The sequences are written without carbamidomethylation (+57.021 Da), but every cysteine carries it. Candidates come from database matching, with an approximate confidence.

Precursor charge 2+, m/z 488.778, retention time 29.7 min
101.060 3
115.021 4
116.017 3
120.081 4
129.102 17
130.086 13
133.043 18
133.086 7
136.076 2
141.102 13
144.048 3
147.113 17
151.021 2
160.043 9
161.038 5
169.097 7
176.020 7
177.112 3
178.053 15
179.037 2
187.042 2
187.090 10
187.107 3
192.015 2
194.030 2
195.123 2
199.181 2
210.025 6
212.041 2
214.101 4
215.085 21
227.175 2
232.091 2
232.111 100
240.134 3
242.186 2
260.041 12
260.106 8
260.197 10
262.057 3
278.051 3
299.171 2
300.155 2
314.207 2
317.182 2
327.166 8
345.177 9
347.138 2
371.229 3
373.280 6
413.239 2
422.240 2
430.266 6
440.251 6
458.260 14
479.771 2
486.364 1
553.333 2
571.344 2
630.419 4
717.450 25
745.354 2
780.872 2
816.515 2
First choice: CVSGSLLIK
Match confidence: 0.99
PTMs: only the fixed ones; Molecular formula: C42H77N11O13S; Intensity explained: 56%; Bond coverage: 7 of 8; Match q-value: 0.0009; Source protein: VWFA domain-containing protein (BOX15_Mlig022224g1, A0A267GJ37); Protein positions: 1659-1667; Precursor neutral mass: 975.541 Da
Peaks accounted for:
101.060 3 none
115.021 4 none
116.017 3 none
120.081 4 none
129.102 17 y1-18
130.086 13 y1-17
133.043 18 a1
133.086 7 none
136.076 2 none
141.102 13 none
144.048 3 none
147.113 17 y1
151.021 2 none
160.043 9 none
161.038 5 none
169.097 7 VS-18 internal
176.020 7 none
177.112 3 none
178.053 15 none
179.037 2 none
187.042 2 none
187.090 10 none
187.107 3 VS internal
192.015 2 none
194.030 2 none
195.123 2 none
199.181 2 LL-28 internal
210.025 6 none
212.041 2 none
214.101 4 none
215.085 21 none
227.175 2 LL internal
232.091 2 SGS internal
232.111 100 a2
240.134 3 none
242.186 2 y2-18
260.041 12 none
260.106 8 b2
260.197 10 y2
262.057 3 none
278.051 3 none
299.171 2 none
300.155 2 none
314.207 2 SLL internal
317.182 2 none
327.166 8 none
345.177 9 SGSL internal
347.138 2 b3
371.229 3 GSLL internal
373.280 6 y3
413.239 2 none
422.240 2 none
430.266 6 none
440.251 6 none
458.260 14 none
479.771 2 prec-18^2
486.364 1 y4
553.333 2 none
571.344 2 none
630.419 4 y6
717.450 25 y7
745.354 2 none
780.872 2 none
816.515 2 y8

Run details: organism=Macrostomum lignano. Experimental condition: strain: DV1; material: adhesive footprints. Protease for the digest: trypsin. Acquisition: HCD on Q Exactive.